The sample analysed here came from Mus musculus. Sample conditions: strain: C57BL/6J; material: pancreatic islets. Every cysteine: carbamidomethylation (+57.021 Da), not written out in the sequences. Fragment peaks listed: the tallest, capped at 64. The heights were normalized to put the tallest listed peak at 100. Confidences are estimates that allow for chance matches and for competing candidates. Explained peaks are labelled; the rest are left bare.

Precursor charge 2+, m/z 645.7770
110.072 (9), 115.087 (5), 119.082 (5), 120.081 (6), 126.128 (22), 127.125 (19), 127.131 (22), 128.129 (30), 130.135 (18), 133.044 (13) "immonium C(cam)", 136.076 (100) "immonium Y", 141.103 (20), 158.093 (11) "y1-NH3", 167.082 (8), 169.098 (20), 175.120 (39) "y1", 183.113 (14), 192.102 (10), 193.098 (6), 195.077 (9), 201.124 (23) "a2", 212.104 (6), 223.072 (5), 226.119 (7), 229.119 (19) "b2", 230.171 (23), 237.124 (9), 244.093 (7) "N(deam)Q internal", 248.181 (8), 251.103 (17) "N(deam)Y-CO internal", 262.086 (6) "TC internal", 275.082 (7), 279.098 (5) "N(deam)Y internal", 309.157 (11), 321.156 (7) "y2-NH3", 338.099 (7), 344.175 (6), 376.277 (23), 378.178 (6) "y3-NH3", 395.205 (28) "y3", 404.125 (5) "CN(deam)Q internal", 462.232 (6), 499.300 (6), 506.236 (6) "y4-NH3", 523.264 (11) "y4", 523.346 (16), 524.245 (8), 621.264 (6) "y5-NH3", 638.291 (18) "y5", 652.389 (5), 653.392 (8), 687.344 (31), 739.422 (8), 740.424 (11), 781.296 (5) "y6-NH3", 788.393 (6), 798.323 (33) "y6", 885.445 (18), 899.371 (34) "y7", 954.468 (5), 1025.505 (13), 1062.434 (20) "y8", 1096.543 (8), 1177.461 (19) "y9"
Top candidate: IN(deam)YTCN(deam)QGYR, 0.65; else IN(deam)YTCNQ(deam)GYR, 0.30
Positional isomers that this scan does not fully resolve.
Protein match: Complement component receptor 1-like protein (Cr1l, Q64735)